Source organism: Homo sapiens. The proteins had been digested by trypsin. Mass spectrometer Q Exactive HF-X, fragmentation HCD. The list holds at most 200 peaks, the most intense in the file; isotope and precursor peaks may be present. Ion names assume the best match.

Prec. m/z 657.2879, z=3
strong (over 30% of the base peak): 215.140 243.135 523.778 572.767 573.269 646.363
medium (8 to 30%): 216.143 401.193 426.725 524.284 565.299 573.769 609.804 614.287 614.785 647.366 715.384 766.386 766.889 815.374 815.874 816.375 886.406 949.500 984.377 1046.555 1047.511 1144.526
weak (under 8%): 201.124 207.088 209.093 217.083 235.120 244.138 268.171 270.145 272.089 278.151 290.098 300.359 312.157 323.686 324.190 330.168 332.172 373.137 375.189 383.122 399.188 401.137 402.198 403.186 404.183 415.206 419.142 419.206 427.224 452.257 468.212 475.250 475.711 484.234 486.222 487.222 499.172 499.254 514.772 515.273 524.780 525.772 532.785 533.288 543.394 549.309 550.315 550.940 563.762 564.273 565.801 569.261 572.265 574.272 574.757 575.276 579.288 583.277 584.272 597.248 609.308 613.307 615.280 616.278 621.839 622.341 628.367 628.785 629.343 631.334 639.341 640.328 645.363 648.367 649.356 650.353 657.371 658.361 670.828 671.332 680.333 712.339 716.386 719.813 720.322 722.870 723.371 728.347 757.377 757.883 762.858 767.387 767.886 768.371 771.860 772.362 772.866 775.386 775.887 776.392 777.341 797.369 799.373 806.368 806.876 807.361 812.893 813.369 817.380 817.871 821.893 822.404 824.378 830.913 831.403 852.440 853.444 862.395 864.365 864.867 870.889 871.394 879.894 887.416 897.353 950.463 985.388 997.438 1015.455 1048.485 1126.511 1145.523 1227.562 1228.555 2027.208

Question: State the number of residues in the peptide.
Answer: Residue count: 17.

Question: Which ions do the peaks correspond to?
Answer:
646.363  y6
215.140  a2
572.767  y10^2
243.135  b2
523.778  y10-H3PO4^2
573.269  y10^2 isotope
815.374  y15-H3PO4^2
647.366  y6 isotope
614.287  y11-H3PO4^2
815.874  y15-H3PO4^2 isotope
524.284  y10-H3PO4^2 isotope
573.769  y10^2 2nd isotope
216.143  a2 isotope
816.375  y15-H3PO4^2 2nd isotope
1144.526  y10
614.785  y11-H3PO4^2 isotope
1046.555  y10-H3PO4
426.725  y8-H3PO4^2
715.384  y7-H3PO4
949.500  y9-H3PO4
670.828  y12-H3PO4^2
549.309  y5
290.098  int(SSD)
671.332  y12-H3PO4^2 isotope
864.867  y15^2 isotope
771.860  y14-H3PO4^2
499.172  int(PPHS[Phospho])
852.440  y8-H3PO4
864.365  y15^2
1145.523  y10 isotope
648.367  y6 2nd isotope
244.138  b2 isotope
728.347  b7-H3PO4
452.257  y4
312.157  b3-H2O
272.089  int(SSD-H2O)
563.762  y10-H2O^2
813.369  y7
323.686  y6^2
475.711  y8^2
330.168  b3
772.362  y14-H3PO4^2 isotope
1126.511  y10-H2O
1228.555  y11-H3PO4 isotope
1227.562  y11-H3PO4
574.272  y10^2 3rd isotope
427.224  y8-H3PO4^2 isotope
853.444  y8-H3PO4 isotope
399.188  b4-H2O
217.083  int(ES)
879.894  y16-H3PO4^2
629.343  y6-NH3
777.341  y13^2
268.171  y2
475.250  y9-H3PO4^2
719.813  y12^2
235.120  int(PH)
550.315  y5 isotope
716.386  y7-H3PO4 isotope
419.142  int(ESSD)
403.186  int(SSDL)
772.866  y14-H3PO4^2 2nd isotope
332.172  int(PPH)
324.190  y6^2 isotope

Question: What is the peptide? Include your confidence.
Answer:
* LESSDLT[Phospho]PPHS[Phospho]PPPSSR[Label:13C(6)]: 99%

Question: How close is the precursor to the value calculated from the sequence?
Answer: Calculated m/z 657.2848 implies an error of +4.7 ppm.

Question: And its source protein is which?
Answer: Pleckstrin homology domain-containing family G member 2 (PLEKHG2, Q9H7P9), residues 1251 to 1267.

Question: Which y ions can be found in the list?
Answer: y2, y4, y5, y6, y7, y8, y10, y12, y13 and y15.